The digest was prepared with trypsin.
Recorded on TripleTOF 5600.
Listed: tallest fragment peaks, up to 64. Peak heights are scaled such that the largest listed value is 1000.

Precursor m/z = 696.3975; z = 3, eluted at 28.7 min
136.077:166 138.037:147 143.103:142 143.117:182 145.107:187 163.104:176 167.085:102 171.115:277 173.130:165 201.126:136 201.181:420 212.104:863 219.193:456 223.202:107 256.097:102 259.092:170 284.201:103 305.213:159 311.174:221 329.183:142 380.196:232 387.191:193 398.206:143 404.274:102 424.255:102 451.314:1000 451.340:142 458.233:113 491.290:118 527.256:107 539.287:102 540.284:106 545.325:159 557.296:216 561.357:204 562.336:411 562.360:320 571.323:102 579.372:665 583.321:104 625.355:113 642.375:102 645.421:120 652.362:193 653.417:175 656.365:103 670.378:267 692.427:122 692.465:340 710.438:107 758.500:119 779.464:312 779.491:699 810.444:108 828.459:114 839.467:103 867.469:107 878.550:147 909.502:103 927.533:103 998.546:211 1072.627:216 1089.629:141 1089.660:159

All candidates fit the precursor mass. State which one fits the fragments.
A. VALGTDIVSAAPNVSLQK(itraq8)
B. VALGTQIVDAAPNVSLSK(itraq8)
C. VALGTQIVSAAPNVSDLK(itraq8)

A; VALGTDIVSAAPNVSLQK(itraq8). Totals of matched b and y ions: 12 for A, 3 for B and 3 for C.

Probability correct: 0.99
Fragment matches: 143.117 (a2); 171.115 (b2); 212.104 (internal PN); 284.201 (b3); 305.213 (cleaved tag); 311.174 (internal PNV); 329.183 (internal SLQ); 398.206 (internal PNVS); 424.255 (b5-H2O); 451.314 (y1); 539.287 (b6-H2O); 545.325 (y7++); 557.296 (b6); 562.360 (y2-NH3); 579.372 (y2); 652.362 (b7-H2O); 670.378 (b7); 692.465 (y3); 779.491 (y4); 878.550 (y5); 909.502 (b10-H2O); 998.546 (b11); 1072.627 (y7-NH3); 1089.660 (y7)